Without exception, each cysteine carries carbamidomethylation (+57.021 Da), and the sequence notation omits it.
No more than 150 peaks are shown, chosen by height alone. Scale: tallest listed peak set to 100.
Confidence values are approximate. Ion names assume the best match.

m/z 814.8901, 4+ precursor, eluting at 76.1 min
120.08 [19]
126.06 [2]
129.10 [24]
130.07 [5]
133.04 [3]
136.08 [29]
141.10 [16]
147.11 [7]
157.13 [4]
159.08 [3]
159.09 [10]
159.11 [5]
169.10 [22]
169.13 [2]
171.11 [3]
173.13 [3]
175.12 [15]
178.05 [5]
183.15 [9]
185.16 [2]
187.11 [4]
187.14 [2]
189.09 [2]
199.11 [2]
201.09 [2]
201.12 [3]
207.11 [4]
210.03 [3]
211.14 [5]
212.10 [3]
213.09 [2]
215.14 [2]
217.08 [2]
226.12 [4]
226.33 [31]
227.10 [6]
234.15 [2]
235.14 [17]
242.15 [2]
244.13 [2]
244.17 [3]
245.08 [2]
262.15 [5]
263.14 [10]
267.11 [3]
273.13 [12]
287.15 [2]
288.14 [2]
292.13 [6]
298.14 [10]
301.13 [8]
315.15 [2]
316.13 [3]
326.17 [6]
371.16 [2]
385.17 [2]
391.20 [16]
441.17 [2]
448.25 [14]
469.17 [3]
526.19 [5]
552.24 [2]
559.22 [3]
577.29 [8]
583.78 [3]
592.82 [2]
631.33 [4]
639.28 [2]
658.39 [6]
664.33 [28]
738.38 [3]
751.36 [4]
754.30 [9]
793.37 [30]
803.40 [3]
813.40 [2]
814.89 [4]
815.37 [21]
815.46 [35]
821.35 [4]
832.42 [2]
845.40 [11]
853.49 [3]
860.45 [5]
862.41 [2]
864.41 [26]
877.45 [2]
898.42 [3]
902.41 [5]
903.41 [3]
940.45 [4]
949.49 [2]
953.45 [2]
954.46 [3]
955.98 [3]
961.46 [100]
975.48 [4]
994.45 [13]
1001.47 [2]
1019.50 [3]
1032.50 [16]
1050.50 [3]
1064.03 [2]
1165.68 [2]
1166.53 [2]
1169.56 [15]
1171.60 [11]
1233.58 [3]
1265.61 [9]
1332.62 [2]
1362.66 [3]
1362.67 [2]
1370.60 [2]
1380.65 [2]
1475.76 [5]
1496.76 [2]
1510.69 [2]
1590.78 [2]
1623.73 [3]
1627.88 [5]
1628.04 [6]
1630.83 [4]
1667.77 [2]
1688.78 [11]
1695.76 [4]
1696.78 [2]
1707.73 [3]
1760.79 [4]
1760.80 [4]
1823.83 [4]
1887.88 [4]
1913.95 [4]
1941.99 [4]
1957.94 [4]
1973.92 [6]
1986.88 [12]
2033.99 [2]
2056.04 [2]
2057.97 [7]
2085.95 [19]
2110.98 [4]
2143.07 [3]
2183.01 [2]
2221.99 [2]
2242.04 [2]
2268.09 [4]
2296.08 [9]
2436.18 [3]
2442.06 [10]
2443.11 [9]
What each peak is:
175.12 y1 +R
262.15 y2 +S
448.25 y4 +SV
577.29 y5 +E
664.33 y6 +S
793.37 y7 +E
864.41 y8 +A
961.46 y9 +P
1171.60 y11 +PI
1496.76 y14 +PEV
263.14 b2 +VY
391.20 b3 +Q
821.35 b6 +WED
1623.73 b13
1760.79 b14 +H
1986.88 b16 +PE
2085.95 b17 +V
2183.01 b18 +P
2296.08 b19 +I
235.14 a2
2057.97 a17
2268.09 a19
814.89 precursor^4
141.10 int(PA-CO)
159.11 int(SV-CO)
169.10 int(PA)
183.15 int(PI-CO)
187.11 int(SV)
189.09 int(ES-CO)
199.11 int(PE-CO)
201.09 int(AE)
211.14 int(PI)
213.09 int(DP)
217.08 int(ES)
227.10 int(PE)
245.08 int(ED)
287.15 int(QW-CO)
288.14 int(WE-CO)
292.13 int(YQ)
298.14 int(PAE)
315.15 int(QW)
316.13 int(WE)
326.17 int(PEV)
385.17 int(PAES)
559.22 int(QWED)
120.08 imm F
136.08 imm Y
159.09 imm W
First choice: VYQWEDPDSKLFDHPEVPIPAESESVSR (0.99)
Mods: none
Formula: C146H214N36O49
Precursor error: -1.5 ppm
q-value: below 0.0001
Source protein: Fatty acid synthase (Fasn, P12785)
Protein positions: 958-985
Species: Rattus norvegicus
Neutral mass: 3255.531 Da
Stretches of unproven order: V1-Y2, W4-D6, P7-D13, P15-E16, S25-V26

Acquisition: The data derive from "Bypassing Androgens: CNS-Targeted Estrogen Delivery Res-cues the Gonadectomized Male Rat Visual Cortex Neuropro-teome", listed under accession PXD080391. The sample was prepared from Rattus norvegicus. Sample details: strain: Brown Norway; material: visual cortex; treatment: orchiectomy. Enzymatic digestion was performed using trypsin. MS instrument: Orbitrap Exploris 480.